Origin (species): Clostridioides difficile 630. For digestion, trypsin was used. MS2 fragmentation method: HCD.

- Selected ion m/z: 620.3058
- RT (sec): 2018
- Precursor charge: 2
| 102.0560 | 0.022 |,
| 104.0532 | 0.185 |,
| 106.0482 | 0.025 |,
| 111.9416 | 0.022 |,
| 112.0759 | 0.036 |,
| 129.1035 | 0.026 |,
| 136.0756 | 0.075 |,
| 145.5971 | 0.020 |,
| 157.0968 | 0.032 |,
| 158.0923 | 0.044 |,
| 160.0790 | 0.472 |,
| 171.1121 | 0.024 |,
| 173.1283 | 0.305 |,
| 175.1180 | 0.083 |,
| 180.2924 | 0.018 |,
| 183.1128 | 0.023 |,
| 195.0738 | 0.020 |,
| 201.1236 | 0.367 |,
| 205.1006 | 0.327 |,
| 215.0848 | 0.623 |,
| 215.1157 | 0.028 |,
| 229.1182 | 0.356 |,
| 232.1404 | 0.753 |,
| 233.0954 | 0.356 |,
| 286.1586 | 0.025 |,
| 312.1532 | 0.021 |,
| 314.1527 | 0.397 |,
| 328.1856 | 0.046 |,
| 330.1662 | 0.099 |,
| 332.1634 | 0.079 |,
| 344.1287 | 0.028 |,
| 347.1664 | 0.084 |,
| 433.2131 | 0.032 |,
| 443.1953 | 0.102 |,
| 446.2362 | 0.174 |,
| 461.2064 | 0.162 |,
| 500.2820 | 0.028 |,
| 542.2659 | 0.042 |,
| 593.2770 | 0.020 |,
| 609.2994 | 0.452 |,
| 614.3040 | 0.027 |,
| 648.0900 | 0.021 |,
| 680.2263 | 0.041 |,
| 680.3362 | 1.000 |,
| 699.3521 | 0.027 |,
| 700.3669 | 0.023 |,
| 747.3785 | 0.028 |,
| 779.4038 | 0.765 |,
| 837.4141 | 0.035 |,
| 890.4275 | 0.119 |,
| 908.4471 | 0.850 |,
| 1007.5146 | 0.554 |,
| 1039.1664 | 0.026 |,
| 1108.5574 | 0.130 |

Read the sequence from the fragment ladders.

Precursor m/z 620.3058, charge 2+, neutral mass 1238.597 Da.

y series, read from the C-terminus, beginning at water plus a proton (19.018):
y1 175.1180: +156.1002 = R
y2 232.1404: +57.0224 = G
y3 347.1664: +115.0260 = D
y4 446.2362: +99.0698 = V
y5 609.2994: +163.0632 = Y
y6 680.3362: +71.0368 = A
y7 779.4038: +99.0676 = V
y8 908.4471: +129.0433 = E
y9 1007.5146: +99.0675 = V
y10 1108.5574: +101.0428 = T
What is left from the last y ion to MH+: 131.05 = M

b ions read from the N-terminal end; the starting point is a proton (1.007):
b2 233.0954: +232.0881 = a gap that fits M + T (order open)
b3 332.1634: +99.0680 = V
b4 461.2064: +129.0430 = E

Peptide matched to the spectrum: MTVEVAYVDGR, computed mass 1238.597 Da.

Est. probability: 99%
Matched peaks: y(1) (175.1180), y(2) (232.1404), y(3) (347.1664), y(4) (446.2362), y(5) (609.2994), y(6) (680.3362), y(7) (779.4038), y(8) (908.4471), y(9) (1007.5146), y(10) (1108.5574), b(2) (233.0954), b(3) (332.1634), b(4) (461.2064), y(1)-NH3 (158.0923), y(2)-NH3 (215.1157), b(2)-H2O (215.0848), b(3)-H2O (314.1527), b(4)-H2O (443.1953), b(5)-H2O (542.2659), a(2) (205.1006), a(4) (433.2131), internal-VA (171.1121), internal-TV-CO (173.1283), internal-TV-H2O (183.1128), internal-TV (201.1236), internal-VE (229.1182), internal-TVE-H2O (312.1532), internal-VEV (328.1856), internal-TVE (330.1662), E immonium (102.0560), M immonium (104.0532), Y immonium (136.0756)